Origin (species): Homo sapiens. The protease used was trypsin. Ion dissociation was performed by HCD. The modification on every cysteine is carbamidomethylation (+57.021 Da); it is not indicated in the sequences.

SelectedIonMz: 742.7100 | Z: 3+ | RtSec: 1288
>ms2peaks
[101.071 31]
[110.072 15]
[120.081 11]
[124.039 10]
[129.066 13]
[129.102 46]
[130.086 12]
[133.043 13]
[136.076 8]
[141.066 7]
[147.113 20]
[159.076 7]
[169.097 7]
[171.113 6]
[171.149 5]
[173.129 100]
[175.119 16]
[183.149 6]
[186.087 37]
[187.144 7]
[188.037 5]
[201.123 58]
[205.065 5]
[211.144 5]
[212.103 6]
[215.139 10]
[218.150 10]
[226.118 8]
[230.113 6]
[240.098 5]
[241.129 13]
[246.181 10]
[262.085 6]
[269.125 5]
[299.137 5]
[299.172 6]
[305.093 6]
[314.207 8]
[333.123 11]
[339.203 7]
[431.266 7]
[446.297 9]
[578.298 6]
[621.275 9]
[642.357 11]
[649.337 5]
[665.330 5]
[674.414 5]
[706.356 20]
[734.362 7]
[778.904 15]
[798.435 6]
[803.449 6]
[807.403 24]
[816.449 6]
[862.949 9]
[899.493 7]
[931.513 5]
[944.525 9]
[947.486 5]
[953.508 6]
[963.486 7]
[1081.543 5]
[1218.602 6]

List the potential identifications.
1. TVLTGTKDTVCSGVTGAM(ox)NVAK, 0.99

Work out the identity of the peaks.
129.10 = y1-H2O, 130.09 = y1-NH3, 133.04 = Imm-C(cam), 147.11 = y1, 173.13 = a2, 201.12 = b2, 212.10 = internal TGA-H2O, 218.15 = y2, 230.11 = internal TGA, 305.09 = internal CSG, 314.21 = b3, 333.12 = internal AM(ox)N, 431.27 = y4, 578.30 = y5, 642.36 = y7-CH4SO, 649.34 = y6, 706.36 = y7, 798.44 = b8-H2O, 807.40 = y8, 816.45 = b8, 899.49 = b9-H2O, 963.49 = y10

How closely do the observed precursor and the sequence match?
The expected m/z is 742.7083, making the error +2.2 ppm.